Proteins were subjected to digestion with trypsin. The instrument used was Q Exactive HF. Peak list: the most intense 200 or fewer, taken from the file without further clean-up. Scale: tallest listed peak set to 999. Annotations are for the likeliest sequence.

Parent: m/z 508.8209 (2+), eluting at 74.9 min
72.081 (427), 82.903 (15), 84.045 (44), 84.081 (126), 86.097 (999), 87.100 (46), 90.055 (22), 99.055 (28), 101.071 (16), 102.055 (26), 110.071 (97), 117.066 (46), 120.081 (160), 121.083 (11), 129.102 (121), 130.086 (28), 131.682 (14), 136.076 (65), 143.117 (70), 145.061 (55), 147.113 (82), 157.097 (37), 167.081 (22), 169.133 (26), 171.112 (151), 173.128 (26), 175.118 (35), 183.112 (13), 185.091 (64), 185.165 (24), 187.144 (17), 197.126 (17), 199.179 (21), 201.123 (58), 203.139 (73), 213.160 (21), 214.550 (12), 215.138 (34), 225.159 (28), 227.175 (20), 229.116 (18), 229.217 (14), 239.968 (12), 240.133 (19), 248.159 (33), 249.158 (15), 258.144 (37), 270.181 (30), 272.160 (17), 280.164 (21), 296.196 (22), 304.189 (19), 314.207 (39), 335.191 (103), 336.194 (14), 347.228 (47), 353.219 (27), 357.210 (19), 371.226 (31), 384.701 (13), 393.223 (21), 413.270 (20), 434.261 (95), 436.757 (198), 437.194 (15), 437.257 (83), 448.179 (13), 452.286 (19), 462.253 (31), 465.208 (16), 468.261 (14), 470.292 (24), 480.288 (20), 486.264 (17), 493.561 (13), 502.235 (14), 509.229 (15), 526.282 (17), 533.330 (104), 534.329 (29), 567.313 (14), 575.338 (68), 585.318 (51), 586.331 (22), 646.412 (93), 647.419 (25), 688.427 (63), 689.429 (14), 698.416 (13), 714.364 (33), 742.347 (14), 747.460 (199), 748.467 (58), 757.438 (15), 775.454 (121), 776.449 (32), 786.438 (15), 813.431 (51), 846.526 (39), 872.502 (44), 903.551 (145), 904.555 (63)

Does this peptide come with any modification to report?
No reportable modification.

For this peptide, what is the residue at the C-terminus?
Lysine [K].

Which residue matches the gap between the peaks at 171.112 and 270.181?
gap=99.069; residue=valine (V); residue mass=99.068

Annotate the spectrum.
* 147.113 = y1
* 248.159 = y2
* 335.191 = y3
* 434.261 = y4
* 533.330 = y5
* 646.412 = y6
* 747.460 = y7
* 846.526 = y8
* 903.551 = y9
* 171.112 = b2
* 270.181 = b3
* 371.226 = b4
* 129.102 = y1-18
* 130.086 = y1-17
* 353.219 = b4-18
* 143.117 = a2
* 157.097 = internal GV
* 173.128 = internal VT-28
* 183.112 = internal VT-18
* 185.165 = internal LV-28
* 187.144 = internal TL-28
* 197.126 = internal TL-18
* 201.123 = internal VT
* 213.160 = internal LV
* 215.138 = internal TL
* 240.133 = internal GVT-18
* 258.144 = internal GVT
* 296.196 = internal VTL-18
* 314.207 = internal VTL
* 72.081 = imm. V
* 84.081 = imm. K-17
* 86.097 = imm. L/I
* 87.100 = imm. L/I isotope
* 336.194 = y3 isotope
* 534.329 = y5 isotope
* 647.419 = y6 isotope
* 748.467 = y7 isotope
* 904.555 = y9 isotope

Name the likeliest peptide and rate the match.
IGVTLVVSTK, confident